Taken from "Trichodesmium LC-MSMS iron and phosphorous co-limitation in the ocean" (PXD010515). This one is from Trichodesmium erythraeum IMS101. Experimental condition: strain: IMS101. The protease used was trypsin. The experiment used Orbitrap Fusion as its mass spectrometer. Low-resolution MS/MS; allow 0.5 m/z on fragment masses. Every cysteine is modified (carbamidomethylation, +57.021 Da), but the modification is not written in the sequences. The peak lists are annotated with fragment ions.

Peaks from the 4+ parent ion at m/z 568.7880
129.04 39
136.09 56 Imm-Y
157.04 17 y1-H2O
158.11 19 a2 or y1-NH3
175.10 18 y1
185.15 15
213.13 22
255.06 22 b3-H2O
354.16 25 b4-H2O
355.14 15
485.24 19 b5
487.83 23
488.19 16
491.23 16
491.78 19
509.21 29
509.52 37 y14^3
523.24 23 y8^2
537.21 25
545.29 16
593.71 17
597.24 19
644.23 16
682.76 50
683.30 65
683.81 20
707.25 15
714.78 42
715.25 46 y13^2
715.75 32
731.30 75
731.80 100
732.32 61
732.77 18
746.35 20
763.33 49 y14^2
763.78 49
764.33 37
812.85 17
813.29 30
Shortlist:
1. NASVIVYPGGGPDVFRPHSM[+15.9949]R - strong, 90%
Calculated mass: 2271.1219 Da; Error: +0.4 ppm; Bonds covered: 5 of 20; Protein: Phospholipid/glycerol acyltransferase (Tery_2931, Q110H9); Organism: Trichodesmium erythraeum